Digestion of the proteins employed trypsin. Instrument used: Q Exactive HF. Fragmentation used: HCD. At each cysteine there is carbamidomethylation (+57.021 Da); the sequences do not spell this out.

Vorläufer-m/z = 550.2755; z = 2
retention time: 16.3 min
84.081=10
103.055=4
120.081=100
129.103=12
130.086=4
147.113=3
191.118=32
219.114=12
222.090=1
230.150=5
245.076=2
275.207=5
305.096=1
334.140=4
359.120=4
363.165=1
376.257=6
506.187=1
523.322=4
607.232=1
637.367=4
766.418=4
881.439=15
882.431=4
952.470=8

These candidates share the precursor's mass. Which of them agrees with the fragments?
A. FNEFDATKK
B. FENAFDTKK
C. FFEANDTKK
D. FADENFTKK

D, peptide FADENFTKK. Matches (b and y ions) = 4 for A, 4 for B, 4 for C and 10 for D.

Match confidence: confident, 99%
Matched peaks: 120.08: imm(F), 191.12: a2, 881.44: y7, 219.11: b2, 129.10: y1-18, 84.08: imm(K-17), 952.47: y8, 376.26: y3, 275.21: y2, 230.15: internal-TK, 766.42: y6, 637.37: y5, 130.09: y1-17, 334.14: b3, 359.12: internal-DEN, 523.32: y4, 147.11: y1, 245.08: internal-DE, 506.19: internal-DENF, 363.17: internal-NFT